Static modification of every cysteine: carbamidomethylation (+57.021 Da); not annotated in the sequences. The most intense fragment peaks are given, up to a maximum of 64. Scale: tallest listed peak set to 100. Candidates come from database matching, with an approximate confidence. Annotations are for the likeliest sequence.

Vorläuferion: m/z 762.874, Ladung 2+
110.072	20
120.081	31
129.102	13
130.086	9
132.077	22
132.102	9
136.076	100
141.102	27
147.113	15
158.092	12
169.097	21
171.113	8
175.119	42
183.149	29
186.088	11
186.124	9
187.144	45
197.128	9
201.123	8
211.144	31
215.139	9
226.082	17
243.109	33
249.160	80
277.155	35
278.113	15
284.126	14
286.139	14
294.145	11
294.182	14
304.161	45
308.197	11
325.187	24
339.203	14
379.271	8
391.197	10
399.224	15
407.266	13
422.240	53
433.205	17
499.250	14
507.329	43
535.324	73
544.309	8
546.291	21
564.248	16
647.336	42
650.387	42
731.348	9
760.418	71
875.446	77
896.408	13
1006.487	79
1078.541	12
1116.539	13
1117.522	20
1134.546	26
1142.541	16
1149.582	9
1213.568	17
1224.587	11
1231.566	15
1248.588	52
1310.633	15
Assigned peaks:
136.076 → imm(Y)
158.092 → y1-NH3
175.119 → y1
187.144 → int(LT-CO)
197.128 → int(LT-H2O)
215.139 → int(LT)
243.109 → int(NQ)
249.160 → a2
277.155 → b2
278.113 → int(YN)
304.161 → y2
391.197 → b3
433.205 → y3
546.291 → y4
647.336 → y5
760.418 → y6
875.446 → y7
1006.487 → y8
1116.539 → y9-H2O
1117.522 → y9-NH3
1134.546 → y9
1231.566 → y10-NH3
1248.588 → y10
Proposed peptide: LYNQMDLTLEER (prob. 0.99)
PTMs: none; Chemical formula: C65H105N17O23S; Calculated mass: 1523.7290 Da; Matched intensity: 53%; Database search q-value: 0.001; Species: Spodoptera frugiperda; Neutral mass: 1523.733 Da; Residues the ladder does not order: L1-Y2

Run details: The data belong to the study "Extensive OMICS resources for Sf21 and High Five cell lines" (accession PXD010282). The study covers Spodoptera frugiperda and Trichoplusia ni. Recorded for this sample: strain: Sf21; material: cells; extract: tryptic peptides, high pH reversed-phase prefractionated; method: MaxQuant Andromeda peak list, HCD FTMS. Digest: trypsin. Fragments with a clear isotope pattern were recalculated as singly charged ions.